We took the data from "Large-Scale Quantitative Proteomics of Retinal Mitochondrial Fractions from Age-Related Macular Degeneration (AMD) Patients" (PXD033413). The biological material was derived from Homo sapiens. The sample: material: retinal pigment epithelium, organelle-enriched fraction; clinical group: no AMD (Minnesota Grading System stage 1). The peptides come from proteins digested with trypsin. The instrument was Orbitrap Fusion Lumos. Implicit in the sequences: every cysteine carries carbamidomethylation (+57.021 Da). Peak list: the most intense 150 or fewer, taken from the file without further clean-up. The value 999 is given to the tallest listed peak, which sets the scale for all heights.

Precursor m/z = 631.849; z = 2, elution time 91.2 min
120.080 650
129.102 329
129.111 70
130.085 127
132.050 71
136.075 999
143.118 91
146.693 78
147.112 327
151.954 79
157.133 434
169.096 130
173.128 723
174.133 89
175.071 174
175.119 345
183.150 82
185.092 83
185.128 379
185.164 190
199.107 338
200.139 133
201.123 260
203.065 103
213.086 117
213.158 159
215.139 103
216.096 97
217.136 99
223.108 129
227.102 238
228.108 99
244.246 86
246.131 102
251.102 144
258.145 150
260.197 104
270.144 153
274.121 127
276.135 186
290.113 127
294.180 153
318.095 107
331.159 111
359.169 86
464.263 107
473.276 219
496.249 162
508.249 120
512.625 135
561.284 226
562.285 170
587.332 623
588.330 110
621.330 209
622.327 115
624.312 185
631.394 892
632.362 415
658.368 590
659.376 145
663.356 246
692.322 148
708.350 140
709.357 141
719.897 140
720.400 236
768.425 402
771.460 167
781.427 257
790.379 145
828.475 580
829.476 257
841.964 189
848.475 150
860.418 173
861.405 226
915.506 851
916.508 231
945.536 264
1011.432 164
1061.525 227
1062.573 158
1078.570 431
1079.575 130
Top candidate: ALYSGIAPAMLR
Probability: 99%
Competing matches: none
Formula: C57H95N15O15S
Calculated mass: 1261.6853 Da
Explained intensity: 33%
Bond coverage: 7 of 11
Protein: Kidney mitochondrial carrier protein 1 (SLC25A30, Q5SVS4)
Position in protein: 67-78
Organism: Homo sapiens
Assigned peaks: imm(Y) at 136.075 | a2 at 157.133 | y1 at 175.119 | b2 at 185.128 | int. SGI at 258.145 | y5 at 587.332 | y5 iso1 at 588.330 | y6 at 658.368 | y6 iso1 at 659.376 | y7 at 771.460 | y8 at 828.475 | y8 iso1 at 829.476 | y9 at 915.506 | y9 iso1 at 916.508 | y10 at 1078.570 | y10 iso1 at 1079.575